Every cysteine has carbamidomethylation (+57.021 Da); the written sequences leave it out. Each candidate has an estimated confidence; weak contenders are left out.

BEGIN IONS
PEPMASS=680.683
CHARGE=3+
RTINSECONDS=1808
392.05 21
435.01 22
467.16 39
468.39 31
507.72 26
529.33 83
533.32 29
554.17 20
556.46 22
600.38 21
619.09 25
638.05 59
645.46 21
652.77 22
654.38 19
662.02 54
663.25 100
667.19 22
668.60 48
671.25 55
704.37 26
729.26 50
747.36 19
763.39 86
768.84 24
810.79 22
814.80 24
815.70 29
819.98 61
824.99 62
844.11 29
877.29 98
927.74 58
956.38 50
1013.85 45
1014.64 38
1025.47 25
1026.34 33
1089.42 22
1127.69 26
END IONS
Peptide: GAGTDIIRIEGVESLHGCR
Assignment confidence: very high, 99%
Modifications: only the fixed ones; Chemical formula: C84H142N28O29S; Cleavages seen: 10 of 18; Source protein: UDP-N-acetylglucosamine 1-carboxyvinyltransferase (murA, A0A2T5IF24); Organism: Trichococcus patagoniensis; Precursor neutral mass: 2039.027 Da; Stretches of unproven order: I7-E10, G11-E13, S14-L15, G17-R19
Peak identities:
392.05 → y(3)
507.72 → y(9)^2+
529.33 → y(4)
533.32 → b(11)-H2O^2+
600.38 → a(7)
619.09 → y(16)^3+
638.05 → y(17)^3+
662.02 → y(18)^3+
729.26 → y(6)
747.36 → b(15)-H2O^2+
763.39 → y(13)^2+
819.98 → y(14)^2+
824.99 → b(16)^2+
877.29 → y(15)^2+
927.74 → y(16)^2+
956.38 → y(17)^2+

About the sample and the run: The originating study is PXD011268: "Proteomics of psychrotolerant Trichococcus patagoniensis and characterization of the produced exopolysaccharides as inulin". The sample under study is from Trichococcus patagoniensis. Sample details: strain: DSM 18806T; material: cells; treatment: growth at 0 °C; extract: French press lysate, in-gel tryptic digest; fraction: gel slice c. Protein digestion was performed with trypsin. Peptides were fragmented with CID and the spectra were recorded on LTQ Orbitrap. The fragment scans are low resolution (about ±0.5 m/z).